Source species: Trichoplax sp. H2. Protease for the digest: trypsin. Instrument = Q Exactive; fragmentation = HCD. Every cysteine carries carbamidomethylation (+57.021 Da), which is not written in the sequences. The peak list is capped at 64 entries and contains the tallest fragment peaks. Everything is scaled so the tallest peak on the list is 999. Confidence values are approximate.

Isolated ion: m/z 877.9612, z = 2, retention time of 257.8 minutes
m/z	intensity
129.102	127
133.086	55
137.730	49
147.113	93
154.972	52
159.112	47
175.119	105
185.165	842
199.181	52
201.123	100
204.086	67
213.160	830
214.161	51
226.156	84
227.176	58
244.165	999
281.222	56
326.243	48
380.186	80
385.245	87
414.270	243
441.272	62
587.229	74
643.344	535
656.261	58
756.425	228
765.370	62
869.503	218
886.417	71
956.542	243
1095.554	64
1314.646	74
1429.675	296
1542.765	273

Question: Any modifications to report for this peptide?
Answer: No modification to report.

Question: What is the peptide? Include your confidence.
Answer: VILDDNESLLGGDGLPK
Estimated confidence: confident

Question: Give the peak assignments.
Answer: 244.165 (y2); 185.165 (a2); 213.160 (b2); 643.344 (y7); 1429.675 (y14); 1542.765 (y15); 414.270 (y4); 956.542 (y10); 756.425 (y8); 869.503 (y9); 129.102 (y1-H2O); 201.123 (internal SL); 147.113 (y1); 226.156 (y2-H2O); 1314.646 (y13); 886.417 (b8); 1095.554 (b10-NH3); 441.272 (b4); 227.176 (internal IL); 199.181 (internal IL-CO); 214.161 (b2 isotope); 326.243 (b3)

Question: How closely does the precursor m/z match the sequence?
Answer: Calculated m/z: 877.9622; error: -1.1 ppm.